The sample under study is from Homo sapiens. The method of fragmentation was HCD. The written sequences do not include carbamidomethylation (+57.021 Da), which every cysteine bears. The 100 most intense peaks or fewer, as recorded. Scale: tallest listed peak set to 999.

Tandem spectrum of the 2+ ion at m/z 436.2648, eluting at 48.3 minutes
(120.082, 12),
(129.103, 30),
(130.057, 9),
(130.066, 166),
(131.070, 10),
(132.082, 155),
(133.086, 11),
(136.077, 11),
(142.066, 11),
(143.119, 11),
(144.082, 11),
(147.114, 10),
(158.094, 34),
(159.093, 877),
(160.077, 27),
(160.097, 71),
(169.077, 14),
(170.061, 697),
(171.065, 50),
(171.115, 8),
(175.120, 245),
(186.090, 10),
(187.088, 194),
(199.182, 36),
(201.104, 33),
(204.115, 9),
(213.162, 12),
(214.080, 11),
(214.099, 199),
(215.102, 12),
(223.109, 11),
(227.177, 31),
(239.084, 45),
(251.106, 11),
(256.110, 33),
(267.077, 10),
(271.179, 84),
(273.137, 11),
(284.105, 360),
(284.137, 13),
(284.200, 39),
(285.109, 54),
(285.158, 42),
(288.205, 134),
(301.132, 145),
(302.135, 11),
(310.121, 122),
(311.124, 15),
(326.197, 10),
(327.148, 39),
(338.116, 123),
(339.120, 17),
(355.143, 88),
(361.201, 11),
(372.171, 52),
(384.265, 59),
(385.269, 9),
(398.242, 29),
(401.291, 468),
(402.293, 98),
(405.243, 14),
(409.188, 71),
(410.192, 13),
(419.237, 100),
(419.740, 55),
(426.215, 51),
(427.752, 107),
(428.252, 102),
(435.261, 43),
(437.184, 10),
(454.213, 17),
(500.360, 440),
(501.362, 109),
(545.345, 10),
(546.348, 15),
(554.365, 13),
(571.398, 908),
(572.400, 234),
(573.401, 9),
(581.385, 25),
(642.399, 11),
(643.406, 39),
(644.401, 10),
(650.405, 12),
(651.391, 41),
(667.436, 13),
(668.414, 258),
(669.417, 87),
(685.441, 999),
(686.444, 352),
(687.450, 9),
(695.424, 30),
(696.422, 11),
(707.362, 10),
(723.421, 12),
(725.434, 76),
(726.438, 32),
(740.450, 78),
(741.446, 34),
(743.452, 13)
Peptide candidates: {"WNAVLLR": "near certain"}
Chemical formula: C41H66N12O9
Calculated mass: 870.5076 Da
Mass error: +8.6 ppm
Cleavages seen: 6 of 6
Protein match: UDP-glucose 4-epimerase (GALE, Q14376)
Protein positions: 178-184
Order not fixed by the main ion series: none
Explained peaks:
143.119	int AV-CO
158.094	y1-NH3+
159.093	immonium W
160.097	immonium W isotope
171.115	int AV
175.120	y1+
186.090	int NA
199.182	int LL-CO
213.162	int VL
227.177	int LL
271.179	y2-NH3+
273.137	a2+
284.105	b2-NH3+
284.200	int AVL
285.109	b2-NH3+ isotope
285.158	int NAV
288.205	y2+
301.132	b2+
302.135	b2+ isotope
355.143	b3-NH3+
372.171	b3+
384.265	y3-NH3+
385.269	y3-NH3+ isotope
398.242	int NAVL
401.291	y3+
402.293	y3+ isotope
427.752	parent-NH3++
428.252	parent-NH3++ isotope
454.213	b4-NH3+
500.360	y4+
501.362	y4+ isotope
554.365	y5-NH3+
571.398	y5+
572.400	y5+ isotope
573.401	y5+ 2nd isotope
668.414	y6-NH3+
669.417	y6-NH3+ isotope
685.441	y6+
686.444	y6+ isotope
687.450	y6+ 2nd isotope